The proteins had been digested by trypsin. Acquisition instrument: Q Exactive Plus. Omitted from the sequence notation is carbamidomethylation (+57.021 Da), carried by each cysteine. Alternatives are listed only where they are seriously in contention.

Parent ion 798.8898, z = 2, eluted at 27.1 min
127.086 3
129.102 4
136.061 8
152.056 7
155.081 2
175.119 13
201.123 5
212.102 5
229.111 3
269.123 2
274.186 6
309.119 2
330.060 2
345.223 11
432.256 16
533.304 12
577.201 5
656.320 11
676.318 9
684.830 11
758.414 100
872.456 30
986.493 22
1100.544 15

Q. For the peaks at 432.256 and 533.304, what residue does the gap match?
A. The spacing of 101.048 matches threonine (T), whose residue mass is 101.048.

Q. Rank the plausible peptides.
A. VEGPNNNNPQTSAVR (99%)

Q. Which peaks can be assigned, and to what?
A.
| m/z | ion |
|---|---|
| 758.414 | y7 |
| 872.456 | y8 |
| 986.493 | y9 |
| 432.256 | y4 |
| 1100.544 | y10 |
| 175.119 | y1 |
| 533.304 | y5 |
| 656.320 | y12²⁺ |
| 684.830 | y13²⁺ |
| 345.223 | y3 |
| 676.318 | y13-NH3²⁺ |
| 274.186 | y2 |
| 212.102 | int(PN) |
| 201.123 | a2 |
| 127.086 | int(GP-CO) |
| 155.081 | int(GP) |
| 269.123 | int(GPN) |

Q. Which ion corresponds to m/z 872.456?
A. m/z: 872.456 | Ion: y8 | Description: the last 8 residues (NPQTSAVR), charge 1+